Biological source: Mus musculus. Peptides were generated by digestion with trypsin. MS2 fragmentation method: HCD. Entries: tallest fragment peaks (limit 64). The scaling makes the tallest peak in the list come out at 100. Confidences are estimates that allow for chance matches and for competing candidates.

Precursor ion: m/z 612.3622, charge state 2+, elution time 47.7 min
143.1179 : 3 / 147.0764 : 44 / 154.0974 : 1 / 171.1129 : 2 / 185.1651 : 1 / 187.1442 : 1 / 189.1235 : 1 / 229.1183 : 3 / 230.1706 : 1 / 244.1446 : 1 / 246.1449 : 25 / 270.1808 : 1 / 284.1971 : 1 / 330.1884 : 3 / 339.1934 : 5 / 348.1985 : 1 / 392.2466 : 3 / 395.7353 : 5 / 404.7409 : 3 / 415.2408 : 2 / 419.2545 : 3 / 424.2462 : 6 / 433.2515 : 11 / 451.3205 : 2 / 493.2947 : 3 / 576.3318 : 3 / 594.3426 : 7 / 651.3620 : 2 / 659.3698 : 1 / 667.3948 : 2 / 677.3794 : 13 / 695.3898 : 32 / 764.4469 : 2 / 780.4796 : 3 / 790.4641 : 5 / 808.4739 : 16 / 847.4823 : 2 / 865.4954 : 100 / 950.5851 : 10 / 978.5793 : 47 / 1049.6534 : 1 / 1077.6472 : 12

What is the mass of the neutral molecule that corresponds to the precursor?
The expression (m/z − 1.00728) × 2 evaluates to 1222.710 Da.

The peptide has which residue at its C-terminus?
Q, glutamine.

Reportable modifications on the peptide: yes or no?
Yep: a TMTpro tag on the N-terminus.

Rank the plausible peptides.
[TMTpro]-STTTIGLVQ 0.99

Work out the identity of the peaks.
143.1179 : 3 internal IG-CO / 147.0764 : 44 y1 / 154.0974 : 1 unassigned / 171.1129 : 2 internal IG / 185.1651 : 1 unassigned / 187.1442 : 1 unassigned / 189.1235 : 1 unassigned / 229.1183 : 3 y2-NH3 / 230.1706 : 1 unassigned / 244.1446 : 1 unassigned / 246.1449 : 25 y2 / 270.1808 : 1 internal GLV / 284.1971 : 1 internal IGL / 330.1884 : 3 unassigned / 339.1934 : 5 unassigned / 348.1985 : 1 unassigned / 392.2466 : 3 b1 / 395.7353 : 5 unassigned / 404.7409 : 3 unassigned / 415.2408 : 2 unassigned / 419.2545 : 3 unassigned / 424.2462 : 6 unassigned / 433.2515 : 11 unassigned / 451.3205 : 2 unassigned / 493.2947 : 3 b2 / 576.3318 : 3 b3-H2O / 594.3426 : 7 b3 / 651.3620 : 2 unassigned / 659.3698 : 1 unassigned / 667.3948 : 2 a4 / 677.3794 : 13 b4-H2O / 695.3898 : 32 b4 / 764.4469 : 2 unassigned / 780.4796 : 3 a5 / 790.4641 : 5 b5-H2O / 808.4739 : 16 b5 / 847.4823 : 2 b6-H2O / 865.4954 : 100 b6 / 950.5851 : 10 a7 / 978.5793 : 47 b7 / 1049.6534 : 1 a8 / 1077.6472 : 12 b8